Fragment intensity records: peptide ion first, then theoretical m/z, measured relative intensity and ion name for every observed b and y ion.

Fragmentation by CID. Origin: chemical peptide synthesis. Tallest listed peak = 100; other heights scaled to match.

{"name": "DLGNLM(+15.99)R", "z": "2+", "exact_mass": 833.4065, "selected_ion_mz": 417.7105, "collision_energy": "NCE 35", "data": [[175.119, 20, "y1"], [229.118, 21, "b2"], [275.144, 2, "y4++"], [286.140, 8, "b3"], [322.154, 19, "y2"], [360.197, 11, "y6++"], [400.183, 53, "b4"], [435.238, 20, "y3"], [513.267, 4, "b5"], [549.281, 13, "y4"], [606.303, 100, "y5"], [660.302, 5, "b6"], [719.387, 1, "y6"]]}

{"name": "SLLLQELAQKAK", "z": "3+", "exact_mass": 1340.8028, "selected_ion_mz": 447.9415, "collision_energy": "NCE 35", "data": [[147.113, 1, "y1"], [201.123, 7, "b2"], [218.150, 1, "y2"], [237.655, 1, "y4++"], [273.174, 1, "y5++"], [314.207, 2, "b3"], [329.716, 1, "y6++"], [346.245, 1, "y3"], [394.237, 1, "y7++"], [427.292, 1, "b4"], [458.267, 2, "y8++"], [474.303, 1, "y4"], [514.809, 9, "y9++"], [545.341, 1, "y5"], [555.350, 1, "b5"], [562.837, 1, "b10++"], [571.351, 100, "y10++"], [598.356, 1, "b11++"], [627.893, 1, "y11++"], [658.425, 1, "y6"], [684.393, 1, "b6"], [787.467, 1, "y7"], [797.477, 1, "b7"], [868.514, 1, "b8"], [915.526, 1, "y8"], [996.572, 1, "b9"]]}

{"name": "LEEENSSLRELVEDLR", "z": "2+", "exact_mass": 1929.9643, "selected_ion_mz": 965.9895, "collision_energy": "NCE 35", "data": [[288.203, 23, "y2"], [372.177, 1, "b3"], [403.230, 3, "y3"], [501.219, 1, "b4"], [515.288, 1, "y8++"], [529.759, 1, "b9++"], [532.273, 1, "y4"], [594.281, 1, "b10++"], [615.262, 1, "b5"], [615.346, 1, "y10++"], [631.341, 2, "y5"], [658.862, 2, "y11++"], [700.357, 1, "b12++"], [702.294, 1, "b6"], [715.884, 13, "y12++"], [744.425, 5, "y6"], [764.878, 1, "b13++"], [780.405, 13, "y13++"], [789.326, 1, "b7"], [822.392, 2, "b14++"], [844.926, 26, "y14++"], [873.468, 6, "y7"], [902.410, 3, "b8"], [909.447, 3, "y15++"], [1029.569, 2, "y8"], [1058.511, 4, "b9"], [1142.653, 1, "y9"], [1187.554, 4, "b10"], [1229.685, 1, "y10"], [1300.638, 2, "b11"], [1316.717, 1, "y11"], [1399.706, 5, "b12"], [1430.760, 1, "y12"], [1528.749, 8, "b13"], [1643.776, 100, "b14"], [1688.845, 1, "y14"], [1756.860, 5, "b15"], [1817.888, 1, "y15"]]}

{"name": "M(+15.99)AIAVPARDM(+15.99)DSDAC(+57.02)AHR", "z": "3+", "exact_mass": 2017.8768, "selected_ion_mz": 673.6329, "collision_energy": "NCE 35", "data": [[192.111, 1, "y3++"], [219.080, 5, "b2"], [272.126, 1, "y4++"], [307.645, 1, "y5++"], [312.178, 1, "y2"], [332.164, 13, "b3"], [365.158, 1, "y6++"], [383.215, 1, "y3"], [403.201, 4, "b4"], [408.674, 2, "y7++"], [466.188, 1, "y8++"], [471.247, 1, "b9++"], [502.269, 6, "b5"], [539.706, 1, "y9++"], [543.246, 1, "y4"], [597.219, 1, "y10++"], [599.322, 2, "b6"], [602.278, 2, "b11++"], [614.283, 3, "y5"], [645.794, 3, "b12++"], [703.308, 1, "b13++"], [710.788, 1, "y12++"], [729.310, 1, "y6"], [738.827, 1, "b14++"], [759.315, 63, "y13++"], [808.849, 22, "y14++"], [816.342, 3, "y7"], [826.460, 1, "b8"], [844.367, 100, "y15++"], [854.360, 1, "b16++"], [900.909, 33, "y16++"], [922.890, 1, "b17++"], [931.369, 1, "y8"], [936.428, 5, "y17++"], [941.487, 1, "b9"], [1078.404, 1, "y9"], [1088.523, 1, "b10"], [1193.431, 1, "y10"], [1203.550, 1, "b11"], [1290.582, 1, "b12"], [1349.532, 1, "y11"], [1405.609, 1, "b13"], [1707.714, 1, "b16"]]}

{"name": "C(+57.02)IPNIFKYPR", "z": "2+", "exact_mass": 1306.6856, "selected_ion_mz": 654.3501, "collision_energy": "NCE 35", "data": [[272.172, 3, "y2"], [274.122, 5, "b2"], [371.175, 1, "b3"], [412.245, 1, "y6++"], [435.235, 8, "y3"], [437.236, 3, "b7++"], [469.266, 2, "y7++"], [485.218, 1, "b4"], [517.793, 100, "y8++"], [563.330, 4, "y4"], [567.294, 1, "b9++"], [574.335, 2, "y9++"], [598.302, 4, "b5"], [710.398, 10, "y5"], [745.370, 2, "b6"], [823.482, 3, "y6"], [873.465, 1, "b7"], [937.525, 2, "y7"], [1034.578, 51, "y8"], [1036.528, 4, "b8"], [1133.581, 1, "b9"], [1147.662, 1, "y9"]]}

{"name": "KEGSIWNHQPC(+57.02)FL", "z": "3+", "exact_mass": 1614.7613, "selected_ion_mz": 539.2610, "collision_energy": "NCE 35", "data": [[258.145, 1, "b2"], [279.170, 8, "y2"], [315.166, 1, "b3"], [351.184, 1, "b6++"], [401.189, 1, "y6++"], [402.198, 1, "b4"], [408.206, 1, "b7++"], [439.201, 1, "y3"], [458.211, 1, "y7++"], [476.735, 1, "b8++"], [515.282, 2, "b5"], [551.250, 1, "y8++"], [589.291, 1, "b10++"], [651.308, 1, "y10++"], [664.312, 1, "y5"], [669.306, 52, "b11++"], [679.819, 1, "y11++"], [701.362, 1, "b6"], [742.841, 100, "b12++"], [801.371, 1, "y6"], [815.405, 1, "b7"], [915.414, 1, "y7"], [952.464, 1, "b8"], [1080.522, 1, "b9"], [1101.493, 1, "y8"], [1214.578, 1, "y9"]]}